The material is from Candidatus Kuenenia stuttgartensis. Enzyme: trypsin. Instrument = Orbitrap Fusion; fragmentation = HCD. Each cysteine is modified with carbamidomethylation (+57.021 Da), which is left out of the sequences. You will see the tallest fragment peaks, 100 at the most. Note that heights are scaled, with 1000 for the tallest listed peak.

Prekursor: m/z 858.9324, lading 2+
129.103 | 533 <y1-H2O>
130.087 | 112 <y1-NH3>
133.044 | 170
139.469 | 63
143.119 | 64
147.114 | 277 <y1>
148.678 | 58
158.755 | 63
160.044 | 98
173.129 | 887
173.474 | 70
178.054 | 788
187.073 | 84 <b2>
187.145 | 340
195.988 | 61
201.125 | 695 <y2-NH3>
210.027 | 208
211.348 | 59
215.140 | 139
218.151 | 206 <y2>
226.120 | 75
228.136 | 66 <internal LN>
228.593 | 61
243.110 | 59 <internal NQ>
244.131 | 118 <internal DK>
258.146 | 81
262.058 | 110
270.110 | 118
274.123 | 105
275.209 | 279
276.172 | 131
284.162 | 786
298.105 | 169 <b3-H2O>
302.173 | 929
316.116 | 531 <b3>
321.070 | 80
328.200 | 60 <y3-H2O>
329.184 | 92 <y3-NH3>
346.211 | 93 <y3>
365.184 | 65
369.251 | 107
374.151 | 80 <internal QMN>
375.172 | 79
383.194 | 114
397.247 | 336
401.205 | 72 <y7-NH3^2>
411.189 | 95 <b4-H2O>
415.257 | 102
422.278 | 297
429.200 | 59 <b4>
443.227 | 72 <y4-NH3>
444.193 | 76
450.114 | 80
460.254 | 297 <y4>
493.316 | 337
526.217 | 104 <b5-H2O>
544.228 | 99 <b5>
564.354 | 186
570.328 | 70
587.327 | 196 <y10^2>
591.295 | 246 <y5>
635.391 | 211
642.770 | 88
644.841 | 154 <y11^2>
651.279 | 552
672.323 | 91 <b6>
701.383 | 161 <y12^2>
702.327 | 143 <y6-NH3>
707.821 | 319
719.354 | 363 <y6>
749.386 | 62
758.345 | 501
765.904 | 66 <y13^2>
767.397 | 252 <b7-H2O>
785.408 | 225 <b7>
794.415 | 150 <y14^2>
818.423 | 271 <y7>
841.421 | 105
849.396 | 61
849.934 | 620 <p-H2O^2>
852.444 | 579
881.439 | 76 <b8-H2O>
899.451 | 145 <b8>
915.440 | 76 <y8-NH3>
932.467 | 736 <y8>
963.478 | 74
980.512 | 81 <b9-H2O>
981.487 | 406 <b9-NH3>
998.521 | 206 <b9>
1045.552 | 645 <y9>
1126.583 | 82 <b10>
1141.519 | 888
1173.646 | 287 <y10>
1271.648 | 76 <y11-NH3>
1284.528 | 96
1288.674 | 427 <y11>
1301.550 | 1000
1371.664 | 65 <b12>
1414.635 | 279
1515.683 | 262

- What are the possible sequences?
  1) EGEIDKLNVQMNQAK (0.99)
Likely interfering peptide: SITLCCEGCAAAFKK (2+), giving y2 275.209, b3 302.173, b4 415.257, y3 422.278, y4 493.316, y5 564.354, y6 635.391, y8 852.444, y10 1141.519, y11 1301.550, y12 1414.635, y13 1515.683